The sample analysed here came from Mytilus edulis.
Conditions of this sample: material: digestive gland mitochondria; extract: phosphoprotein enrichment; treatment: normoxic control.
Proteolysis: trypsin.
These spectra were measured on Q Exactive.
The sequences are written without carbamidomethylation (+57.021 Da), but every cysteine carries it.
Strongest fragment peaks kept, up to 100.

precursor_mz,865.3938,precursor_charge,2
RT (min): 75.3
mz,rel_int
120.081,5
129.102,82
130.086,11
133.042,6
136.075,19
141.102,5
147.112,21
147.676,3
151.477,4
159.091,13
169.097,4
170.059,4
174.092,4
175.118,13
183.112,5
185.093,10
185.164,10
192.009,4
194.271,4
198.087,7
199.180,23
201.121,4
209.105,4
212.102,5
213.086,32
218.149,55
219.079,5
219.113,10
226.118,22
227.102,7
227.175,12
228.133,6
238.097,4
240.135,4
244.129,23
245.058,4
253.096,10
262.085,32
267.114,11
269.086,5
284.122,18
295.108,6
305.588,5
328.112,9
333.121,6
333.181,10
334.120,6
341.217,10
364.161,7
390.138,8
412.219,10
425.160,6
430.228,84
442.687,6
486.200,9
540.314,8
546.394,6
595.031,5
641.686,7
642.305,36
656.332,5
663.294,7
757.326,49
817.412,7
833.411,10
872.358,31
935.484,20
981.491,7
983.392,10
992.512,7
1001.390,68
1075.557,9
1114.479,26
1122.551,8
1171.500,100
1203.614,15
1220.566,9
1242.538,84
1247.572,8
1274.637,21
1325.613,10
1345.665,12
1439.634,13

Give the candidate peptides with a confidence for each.
LLNM(+15.99)AGIEDCYTSAR
Confidence: 0.99
Runners-up: -

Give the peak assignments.
- y1, 175.12
- y6, 757.33
- y7, 872.36
- y8, 1001.39
- y9, 1114.48
- y10, 1171.50
- y11, 1242.54
- b2, 227.18
- b3, 341.22
- y8-H2O, 983.39
- a2, 199.18
- int NM(+15.99)A, 333.12
- C(cam) immonium, 133.04
- Y immonium, 136.08

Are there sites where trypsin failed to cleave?
The peptide contains none.

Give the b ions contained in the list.
b2 and b3.